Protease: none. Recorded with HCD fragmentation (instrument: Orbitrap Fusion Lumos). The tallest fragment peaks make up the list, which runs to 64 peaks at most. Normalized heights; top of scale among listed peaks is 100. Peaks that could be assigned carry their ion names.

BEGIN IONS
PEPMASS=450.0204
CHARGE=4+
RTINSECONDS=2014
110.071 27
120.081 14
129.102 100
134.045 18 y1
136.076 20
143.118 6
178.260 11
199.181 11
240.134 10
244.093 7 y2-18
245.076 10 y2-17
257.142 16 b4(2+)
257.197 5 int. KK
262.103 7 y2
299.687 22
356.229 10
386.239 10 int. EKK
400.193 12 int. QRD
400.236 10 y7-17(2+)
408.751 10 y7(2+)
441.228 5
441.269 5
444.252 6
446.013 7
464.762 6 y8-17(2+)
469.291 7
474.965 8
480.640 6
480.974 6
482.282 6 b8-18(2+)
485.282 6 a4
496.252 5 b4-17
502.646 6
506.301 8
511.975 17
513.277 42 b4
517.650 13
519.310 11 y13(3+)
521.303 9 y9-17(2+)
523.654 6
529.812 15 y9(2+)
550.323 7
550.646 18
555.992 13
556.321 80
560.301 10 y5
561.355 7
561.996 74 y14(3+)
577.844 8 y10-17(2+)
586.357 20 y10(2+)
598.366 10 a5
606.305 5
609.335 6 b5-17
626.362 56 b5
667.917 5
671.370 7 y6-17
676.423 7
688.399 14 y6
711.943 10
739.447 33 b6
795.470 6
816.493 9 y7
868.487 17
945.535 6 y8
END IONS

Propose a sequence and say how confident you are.
* IQRDILLEKKKVAQD	very high, 99%